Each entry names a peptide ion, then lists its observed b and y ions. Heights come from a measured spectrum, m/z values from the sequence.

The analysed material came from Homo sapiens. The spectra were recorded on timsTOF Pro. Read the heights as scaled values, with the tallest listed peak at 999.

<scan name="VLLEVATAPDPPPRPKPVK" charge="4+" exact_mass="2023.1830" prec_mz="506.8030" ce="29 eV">
<peaks>
<pt mz="508.324" intensity="999" ann="y9 2+"/>
<pt mz="459.798" intensity="634" ann="y8 2+"/>
<pt mz="554.355" intensity="413" ann="b5"/>
<pt mz="918.588" intensity="344" ann="y8"/>
<pt mz="614.364" intensity="317" ann="y11 2+"/>
<pt mz="326.244" intensity="265" ann="b3"/>
<pt mz="726.440" intensity="265" ann="b7"/>
<pt mz="455.286" intensity="258" ann="b4"/>
<pt mz="213.160" intensity="255" ann="b2"/>
<pt mz="343.234" intensity="255" ann="y3"/>
<pt mz="411.271" intensity="248" ann="y7 2+"/>
<pt mz="821.536" intensity="245" ann="y7"/>
<pt mz="625.392" intensity="158" ann="b6"/>
<pt mz="1015.641" intensity="114" ann="y9"/>
</peaks>
</scan>

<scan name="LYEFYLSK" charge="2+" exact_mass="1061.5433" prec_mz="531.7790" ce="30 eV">
<peaks>
<pt mz="786.403" intensity="999" ann="y6"/>
<pt mz="510.292" intensity="840" ann="y4"/>
<pt mz="949.467" intensity="704" ann="y7"/>
<pt mz="657.361" intensity="681" ann="y5"/>
<pt mz="277.155" intensity="651" ann="b2"/>
<pt mz="234.145" intensity="636" ann="y2"/>
<pt mz="553.266" intensity="522" ann="b4"/>
<pt mz="347.229" intensity="515" ann="y3"/>
<pt mz="716.329" intensity="371" ann="b5"/>
<pt mz="406.197" intensity="288" ann="b3"/>
</peaks>
</scan>

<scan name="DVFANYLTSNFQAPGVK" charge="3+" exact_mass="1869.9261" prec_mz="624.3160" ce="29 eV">
<peaks>
<pt mz="471.293" intensity="999" ann="y5"/>
<pt mz="400.255" intensity="524" ann="y4"/>
<pt mz="547.251" intensity="373" ann="b5"/>
<pt mz="710.314" intensity="319" ann="b6"/>
<pt mz="433.208" intensity="292" ann="b4"/>
<pt mz="1125.521" intensity="292" ann="b10"/>
<pt mz="599.351" intensity="275" ann="y6"/>
<pt mz="746.420" intensity="275" ann="y7"/>
<pt mz="860.462" intensity="275" ann="y8"/>
<pt mz="947.495" intensity="265" ann="y9"/>
<pt mz="1048.542" intensity="227" ann="y10"/>
<pt mz="1161.626" intensity="113" ann="y11"/>
</peaks>
</scan>

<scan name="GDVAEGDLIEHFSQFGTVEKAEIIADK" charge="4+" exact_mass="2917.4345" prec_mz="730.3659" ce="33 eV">
<peaks>
<pt mz="343.161" intensity="999" ann="b4"/>
<pt mz="887.520" intensity="967" ann="y8"/>
<pt mz="446.261" intensity="839" ann="y4"/>
<pt mz="891.967" intensity="829" ann="y16 2+"/>
<pt mz="262.140" intensity="744" ann="y2"/>
<pt mz="759.425" intensity="712" ann="y7"/>
<pt mz="1025.018" intensity="712" ann="y18 2+"/>
<pt mz="1288.648" intensity="531" ann="y23 2+"/>
<pt mz="688.388" intensity="521" ann="y6"/>
<pt mz="272.124" intensity="510" ann="b3"/>
<pt mz="823.378" intensity="510" ann="b15 2+"/>
<pt mz="1081.560" intensity="510" ann="y19 2+"/>
<pt mz="559.345" intensity="468" ann="y5"/>
<pt mz="1115.631" intensity="106" ann="y10"/>
</peaks>
</scan>

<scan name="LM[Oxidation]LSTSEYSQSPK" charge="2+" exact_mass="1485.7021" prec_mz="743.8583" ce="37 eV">
<peaks>
<pt mz="562.291" intensity="999" ann="b5"/>
<pt mz="261.127" intensity="931" ann="b2"/>
<pt mz="1113.506" intensity="854" ann="y10"/>
<pt mz="331.198" intensity="824" ann="y3"/>
<pt mz="459.256" intensity="815" ann="y4"/>
<pt mz="546.288" intensity="747" ann="y5"/>
<pt mz="1026.474" intensity="621" ann="y9"/>
<pt mz="925.426" intensity="601" ann="y8"/>
<pt mz="709.352" intensity="572" ann="y6"/>
<pt mz="461.243" intensity="543" ann="b4"/>
<pt mz="838.394" intensity="485" ann="y7"/>
<pt mz="374.211" intensity="446" ann="b3"/>
<pt mz="1226.590" intensity="213" ann="y11"/>
</peaks>
</scan>

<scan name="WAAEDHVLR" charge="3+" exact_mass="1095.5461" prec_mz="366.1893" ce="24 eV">
<peaks>
<pt mz="387.271" intensity="999" ann="y3"/>
<pt mz="420.222" intensity="914" ann="y7 2+"/>
<pt mz="524.330" intensity="597" ann="y4"/>
<pt mz="839.437" intensity="585" ann="y7"/>
<pt mz="639.357" intensity="256" ann="y5"/>
</peaks>
</scan>

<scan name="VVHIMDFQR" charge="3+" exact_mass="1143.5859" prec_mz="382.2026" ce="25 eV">
<peaks>
<pt mz="809.397" intensity="999" ann="y6"/>
<pt mz="565.273" intensity="743" ann="y4"/>
<pt mz="473.732" intensity="541" ann="y7 2+"/>
<pt mz="696.313" intensity="454" ann="y5"/>
<pt mz="336.203" intensity="358" ann="b3"/>
<pt mz="450.246" intensity="340" ann="y3"/>
<pt mz="449.287" intensity="325" ann="b4"/>
<pt mz="580.328" intensity="190" ann="b5"/>
<pt mz="695.354" intensity="126" ann="b6"/>
<pt mz="946.456" intensity="120" ann="y7"/>
<pt mz="303.178" intensity="60" ann="y2"/>
</peaks>
</scan>

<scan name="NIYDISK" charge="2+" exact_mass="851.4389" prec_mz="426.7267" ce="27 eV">
<peaks>
<pt mz="625.319" intensity="999" ann="y5"/>
<pt mz="462.256" intensity="975" ann="y4"/>
<pt mz="234.145" intensity="663" ann="y2"/>
<pt mz="347.229" intensity="527" ann="y3"/>
<pt mz="506.225" intensity="448" ann="b4"/>
<pt mz="738.403" intensity="176" ann="y6"/>
</peaks>
</scan>

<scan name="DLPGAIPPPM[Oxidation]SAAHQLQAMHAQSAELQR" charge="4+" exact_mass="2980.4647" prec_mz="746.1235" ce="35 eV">
<peaks>
<pt mz="454.230" intensity="999" ann="b5"/>
<pt mz="416.262" intensity="964" ann="y3"/>
<pt mz="545.304" intensity="633" ann="y4"/>
<pt mz="383.193" intensity="529" ann="b4"/>
<pt mz="1039.528" intensity="529" ann="y9"/>
<pt mz="1111.034" intensity="494" ann="y20 2+"/>
<pt mz="585.788" intensity="488" ann="y10 2+"/>
<pt mz="741.878" intensity="488" ann="y13 2+"/>
<pt mz="1062.507" intensity="465" ann="y19 2+"/>
<pt mz="616.341" intensity="441" ann="y5"/>
<pt mz="621.306" intensity="424" ann="y11 2+"/>
<pt mz="1170.568" intensity="360" ann="y10"/>
<pt mz="685.336" intensity="331" ann="y12 2+"/>
<pt mz="520.268" intensity="325" ann="y9 2+"/>
<pt mz="567.314" intensity="320" ann="b6"/>
<pt mz="902.469" intensity="320" ann="y8"/>
<pt mz="858.472" intensity="308" ann="b9"/>
<pt mz="831.432" intensity="290" ann="y7"/>
<pt mz="1241.606" intensity="285" ann="y11"/>
<pt mz="703.373" intensity="273" ann="y6"/>
<pt mz="909.955" intensity="273" ann="y16 2+"/>
<pt mz="1005.507" intensity="273" ann="b10"/>
<pt mz="1159.560" intensity="197" ann="y21 2+"/>
</peaks>
</scan>

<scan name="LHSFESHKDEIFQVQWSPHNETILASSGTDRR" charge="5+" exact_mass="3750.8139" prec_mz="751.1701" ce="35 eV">
<peaks>
<pt mz="870.935" intensity="999" ann="y16 2+"/>
<pt mz="483.743" intensity="790" ann="b8 2+"/>
<pt mz="710.363" intensity="720" ann="y13 2+"/>
<pt mz="735.854" intensity="621" ann="b12 2+"/>
<pt mz="419.696" intensity="616" ann="b7 2+"/>
<pt mz="605.778" intensity="610" ann="b10 2+"/>
<pt mz="778.892" intensity="610" ann="y14 2+"/>
<pt mz="778.380" intensity="563" ann="y7"/>
<pt mz="799.884" intensity="552" ann="b13 2+"/>
<pt mz="963.974" intensity="534" ann="y17 2+"/>
<pt mz="662.320" intensity="523" ann="b11 2+"/>
<pt mz="485.251" intensity="517" ann="b4"/>
<pt mz="588.820" intensity="511" ann="y11 2+"/>
<pt mz="614.293" intensity="470" ann="b5"/>
<pt mz="425.212" intensity="441" ann="y8 2+"/>
<pt mz="604.316" intensity="441" ann="y5"/>
<pt mz="849.418" intensity="436" ann="b14 2+"/>
<pt mz="1323.633" intensity="430" ann="b11"/>
<pt mz="331.220" intensity="424" ann="y2"/>
<pt mz="1050.003" intensity="401" ann="b17 2+"/>
<pt mz="653.341" intensity="383" ann="y12 2+"/>
<pt mz="849.417" intensity="354" ann="y8"/>
<pt mz="827.419" intensity="337" ann="y15 2+"/>
<pt mz="1006.487" intensity="320" ann="b16 2+"/>
<pt mz="338.182" intensity="314" ann="b3"/>
<pt mz="913.447" intensity="290" ann="b15 2+"/>
<pt mz="1081.506" intensity="285" ann="b9"/>
<pt mz="838.384" intensity="279" ann="b7"/>
<pt mz="1098.529" intensity="279" ann="b18 2+"/>
<pt mz="1028.004" intensity="238" ann="y18 2+"/>
<pt mz="701.325" intensity="163" ann="b6"/>
<pt mz="251.150" intensity="52" ann="b2"/>
</peaks>
</scan>

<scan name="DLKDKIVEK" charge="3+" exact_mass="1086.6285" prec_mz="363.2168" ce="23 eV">
<peaks>
<pt mz="731.430" intensity="999" ann="y6"/>
<pt mz="472.240" intensity="970" ann="b4"/>
<pt mz="366.219" intensity="901" ann="y6 2+"/>
<pt mz="357.213" intensity="833" ann="b3"/>
<pt mz="486.808" intensity="754" ann="y8 2+"/>
<pt mz="812.488" intensity="744" ann="b7"/>
<pt mz="488.308" intensity="725" ann="y4"/>
<pt mz="430.266" intensity="705" ann="y7 2+"/>
<pt mz="276.155" intensity="490" ann="y2"/>
<pt mz="375.224" intensity="470" ann="y3"/>
<pt mz="713.419" intensity="431" ann="b6"/>
<pt mz="616.403" intensity="411" ann="y5"/>
<pt mz="600.335" intensity="401" ann="b5"/>
</peaks>
</scan>

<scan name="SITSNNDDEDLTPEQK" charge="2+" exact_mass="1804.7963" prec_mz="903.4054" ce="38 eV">
<peaks>
<pt mz="617.289" intensity="999" ann="b6"/>
<pt mz="501.267" intensity="797" ann="y4"/>
<pt mz="830.425" intensity="630" ann="y7"/>
<pt mz="847.343" intensity="547" ann="b8"/>
<pt mz="302.171" intensity="476" ann="b3"/>
<pt mz="1091.412" intensity="380" ann="b10"/>
<pt mz="1305.544" intensity="369" ann="b12"/>
</peaks>
</scan>

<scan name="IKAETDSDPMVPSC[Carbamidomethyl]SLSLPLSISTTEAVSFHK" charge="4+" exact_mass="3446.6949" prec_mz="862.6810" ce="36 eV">
<peaks>
<pt mz="544.750" intensity="999" ann="b10 2+"/>
<pt mz="518.272" intensity="825" ann="y4"/>
<pt mz="918.468" intensity="825" ann="y8"/>
<pt mz="1131.078" intensity="801" ann="y21 2+"/>
<pt mz="688.378" intensity="732" ann="y6"/>
<pt mz="860.400" intensity="558" ann="b8"/>
<pt mz="745.373" intensity="511" ann="b7"/>
<pt mz="431.240" intensity="500" ann="y3"/>
<pt mz="1088.493" intensity="407" ann="b10"/>
<pt mz="617.341" intensity="256" ann="y5"/>
<pt mz="817.420" intensity="244" ann="y7"/>
</peaks>
</scan>